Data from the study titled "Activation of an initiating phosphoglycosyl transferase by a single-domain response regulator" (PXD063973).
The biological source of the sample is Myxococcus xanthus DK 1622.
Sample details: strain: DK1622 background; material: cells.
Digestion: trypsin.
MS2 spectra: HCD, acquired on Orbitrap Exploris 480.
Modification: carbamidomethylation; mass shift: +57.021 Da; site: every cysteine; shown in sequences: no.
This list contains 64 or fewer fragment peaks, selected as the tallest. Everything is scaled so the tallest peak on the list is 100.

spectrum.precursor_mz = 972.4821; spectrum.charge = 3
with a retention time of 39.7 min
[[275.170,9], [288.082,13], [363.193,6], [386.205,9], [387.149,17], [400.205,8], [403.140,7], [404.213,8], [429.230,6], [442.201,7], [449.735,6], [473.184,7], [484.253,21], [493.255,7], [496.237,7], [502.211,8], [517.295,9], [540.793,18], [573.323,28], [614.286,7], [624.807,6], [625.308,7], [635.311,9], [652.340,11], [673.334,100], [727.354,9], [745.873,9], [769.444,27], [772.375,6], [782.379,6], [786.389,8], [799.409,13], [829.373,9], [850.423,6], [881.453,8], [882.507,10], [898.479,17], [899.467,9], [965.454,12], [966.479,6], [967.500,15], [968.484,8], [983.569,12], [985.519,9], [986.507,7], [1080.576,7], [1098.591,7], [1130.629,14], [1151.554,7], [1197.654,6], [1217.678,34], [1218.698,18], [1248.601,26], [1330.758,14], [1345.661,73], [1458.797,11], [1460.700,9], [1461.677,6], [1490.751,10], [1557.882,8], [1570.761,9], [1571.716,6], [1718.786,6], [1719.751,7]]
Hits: {"QQANPLFVSLVEEDPPSVDFADIEQK": 0.99}
Share of listed intensity explained: 55%; Cleavages seen: 16 of 25; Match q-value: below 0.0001; Protein: Membrane protein (MXAN_0441, Q1DF62); Position in protein: 312-337; Protein's organism: Myxococcus xanthus; Observed mass: 2914.424 Da; Order not shown by the fragments: Q1-N4, P5-L6, S17-V18, F20-D22, Q25-K26
Ion assignments: 275.170 y2, 404.213 y3, 517.295 y4, 850.423 y7, 965.454 y8, 1151.554 y10, 1248.601 y11, 624.807 y11²⁺, 1345.661 y12, 673.334 y12²⁺, 1460.700 y13, 1718.786 y15, 442.201 b4, 652.340 b6, 799.409 b7, 898.479 b8, 985.519 b9, 1098.591 b10, 1197.654 b11, 1570.761 b14, 386.205 y3-H2O, 1571.716 y14-H2O, 635.311 b6-NH3, 782.379 b7-NH3, 881.453 b8-NH3, 967.500 b9-H2O, 968.484 b9-NH3, 1080.576 b10-H2O, 966.479 prec-H2O³⁺, 429.230 int(SLVE), 473.184 int(VEED), 496.237 int(PPSVD), 625.308 y11²⁺ 13C
Likely also present: DDGVVQLSFTLPVPLSEK (2+, m/z 972.52): 288.082 b3, 387.149 b4, 573.323 y5, 727.354 b7, 769.444 y7, 983.569 y9, 1217.678 y11, 1330.758 y12, 1557.882 y14